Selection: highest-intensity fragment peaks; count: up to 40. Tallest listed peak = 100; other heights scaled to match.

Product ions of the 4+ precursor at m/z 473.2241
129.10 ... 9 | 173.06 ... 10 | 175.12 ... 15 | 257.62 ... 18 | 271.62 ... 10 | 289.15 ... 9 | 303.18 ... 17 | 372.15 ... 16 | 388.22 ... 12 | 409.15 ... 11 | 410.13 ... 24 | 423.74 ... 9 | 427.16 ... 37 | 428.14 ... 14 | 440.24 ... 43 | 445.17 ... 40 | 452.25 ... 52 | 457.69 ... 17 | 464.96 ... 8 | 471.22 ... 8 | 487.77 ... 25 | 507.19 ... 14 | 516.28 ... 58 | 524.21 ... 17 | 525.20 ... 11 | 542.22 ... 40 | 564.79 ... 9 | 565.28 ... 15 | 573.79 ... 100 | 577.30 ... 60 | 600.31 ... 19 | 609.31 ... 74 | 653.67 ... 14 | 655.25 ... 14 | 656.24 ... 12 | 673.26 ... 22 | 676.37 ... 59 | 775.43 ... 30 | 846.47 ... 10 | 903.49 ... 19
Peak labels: {"y1 +R": 175.12, "y2 +Q": 303.18, "y3 +H": 440.24, "y4 +H": 577.30, "y4(2+)": 289.15, "y5 +V": 676.37, "y6 +V": 775.43, "y6(2+)": 388.22, "y7 +A": 846.47, "y7(2+)": 423.74, "y8 +G": 903.49, "y8(2+)": 452.25, "y9(2+) +A": 487.77, "y10(2+) +G": 516.28, "y11(2+) +N[+0.9840]": 573.79, "y12(2+) +A": 609.31, "b5": 445.17, "b6 +P": 542.22, "b7 +M": 673.26, "y11-NH3(2+)": 565.28, "b5-H2O": 427.16, "b5-NH3": 428.14, "b6-H2O": 524.21, "b6-NH3": 525.20, "b7-H2O": 655.25, "b7-NH3": 656.24, "internal GD": 173.06}
Candidate: QGDGSPMAN[+0.9840]GAGAVVHHQR
Reliability: 0.99
Mods: deamidation on N9 | Calculated mass: 1888.8598 Da | Precursor mass error: +3.9 ppm | Matched intensity: 82% | Bond coverage: 14 of 18 | Taxon: Homo sapiens | Order taken from the database: Q1-S5

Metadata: The sample under study is from Homo sapiens. Ion dissociation was performed by HCD.